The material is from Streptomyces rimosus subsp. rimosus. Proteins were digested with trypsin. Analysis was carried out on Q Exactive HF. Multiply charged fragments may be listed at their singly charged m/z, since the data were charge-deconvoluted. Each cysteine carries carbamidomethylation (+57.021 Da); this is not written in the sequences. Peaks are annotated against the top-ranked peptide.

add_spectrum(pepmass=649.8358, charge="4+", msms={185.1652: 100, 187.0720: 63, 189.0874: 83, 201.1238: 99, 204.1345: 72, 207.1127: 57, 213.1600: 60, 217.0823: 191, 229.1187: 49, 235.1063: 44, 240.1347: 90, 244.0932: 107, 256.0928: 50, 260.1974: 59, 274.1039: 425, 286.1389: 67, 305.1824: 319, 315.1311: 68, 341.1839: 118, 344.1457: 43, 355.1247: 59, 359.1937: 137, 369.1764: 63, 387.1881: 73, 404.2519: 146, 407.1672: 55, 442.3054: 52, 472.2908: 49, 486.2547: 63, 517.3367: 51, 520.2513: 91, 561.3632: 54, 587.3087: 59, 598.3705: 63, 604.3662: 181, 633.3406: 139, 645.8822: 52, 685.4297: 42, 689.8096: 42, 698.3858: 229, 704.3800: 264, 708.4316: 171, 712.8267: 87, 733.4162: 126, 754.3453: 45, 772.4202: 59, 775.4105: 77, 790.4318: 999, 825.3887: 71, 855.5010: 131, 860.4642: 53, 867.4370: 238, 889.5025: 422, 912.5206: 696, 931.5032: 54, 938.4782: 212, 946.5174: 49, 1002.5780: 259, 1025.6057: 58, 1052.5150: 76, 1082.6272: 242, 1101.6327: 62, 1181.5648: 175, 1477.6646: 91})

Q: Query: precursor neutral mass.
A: Multiplying (m/z − 1.00728) by 4 gives a neutral mass of 2595.314 Da.

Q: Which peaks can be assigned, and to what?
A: 185.1652 internal VL-CO | 187.0720 internal EG | 189.0874 internal ES-CO | 201.1238 internal SL | 204.1345 y2 | 207.1127 internal AY-CO | 213.1600 internal VL | 217.0823 internal ES | 229.1187 internal DL | 235.1063 internal AY | 244.0932 internal NE | 256.0928 internal GES-H2O | 274.1039 internal GES | 286.1389 internal DAV | 305.1824 y3 | 315.1311 internal ANE | 387.1881 internal GESL | 404.2519 y4 | 407.1672 b4 | 517.3367 y5 | 520.2513 b5 | 604.3662 y6 | 633.3406 b6 | 704.3800 b7 | 712.8267 b14^2 | 733.4162 y7 | 772.4202 y8-H2O | 790.4318 y8 | 867.4370 b8 | 889.5025 y9 | 938.4782 b9 | 1002.5780 y10 | 1052.5150 b10 | 1181.5648 b11 | 1477.6646 b15-H2O

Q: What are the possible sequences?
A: GPHDLIAYANEGADAVLVGESLVTGK
Probability: 0.99

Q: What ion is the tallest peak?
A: That's y8 at m/z 790.4318, in other words the last 8 residues (GESLVTGK), charge 1+.

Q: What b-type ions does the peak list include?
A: b4, b5, b6, b7, b8, b9, b10, b11 and b14.